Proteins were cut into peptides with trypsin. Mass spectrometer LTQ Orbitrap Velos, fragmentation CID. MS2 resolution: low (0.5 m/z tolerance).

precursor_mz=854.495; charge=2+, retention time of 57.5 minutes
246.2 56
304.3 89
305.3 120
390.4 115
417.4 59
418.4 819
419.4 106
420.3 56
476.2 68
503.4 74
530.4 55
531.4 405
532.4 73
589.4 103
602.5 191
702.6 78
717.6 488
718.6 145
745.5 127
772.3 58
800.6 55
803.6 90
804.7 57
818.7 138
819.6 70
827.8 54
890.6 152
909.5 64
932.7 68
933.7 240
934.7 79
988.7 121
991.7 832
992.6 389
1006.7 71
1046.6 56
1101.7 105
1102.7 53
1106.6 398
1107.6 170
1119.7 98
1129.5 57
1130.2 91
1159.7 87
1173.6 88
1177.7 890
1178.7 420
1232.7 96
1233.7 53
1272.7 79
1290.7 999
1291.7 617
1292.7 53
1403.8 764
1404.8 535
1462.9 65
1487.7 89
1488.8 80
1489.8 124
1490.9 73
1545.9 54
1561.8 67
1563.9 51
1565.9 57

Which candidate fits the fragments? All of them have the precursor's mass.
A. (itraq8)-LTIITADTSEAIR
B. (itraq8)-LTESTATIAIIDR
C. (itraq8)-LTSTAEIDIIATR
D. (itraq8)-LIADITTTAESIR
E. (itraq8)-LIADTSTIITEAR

E, (itraq8)-LIADTSTIITEAR. Matched fragment ions of the b and y series: 3 for A, 3 for B, 3 for C, 9 for D and 19 for E.

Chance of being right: 99%
Interpreted peaks:
y2	246.2
a1	390.4
b1	418.4
b1 M+1	419.4
y4	476.2
a2	503.4
b2	531.4
b2 M+1	532.4
y5	589.4
b3	602.5
y6	702.6
b4	717.6
b4 M+1	718.6
b5-H2O	800.6
y7	803.6
y7 M+1	804.7
b5	818.7
b5 M+1	819.6
y8	890.6
b7-H2O	988.7
y9	991.7
y9 M+1	992.6
b7	1006.7
b8-H2O	1101.7
y10	1106.6
y10 M+1	1107.6
b8	1119.7
y11-H2O	1159.7
y11	1177.7
y11 M+1	1178.7
b9	1232.7
b9 M+1	1233.7
y12-H2O	1272.7
y12	1290.7
y12 M+1	1291.7
b11	1462.9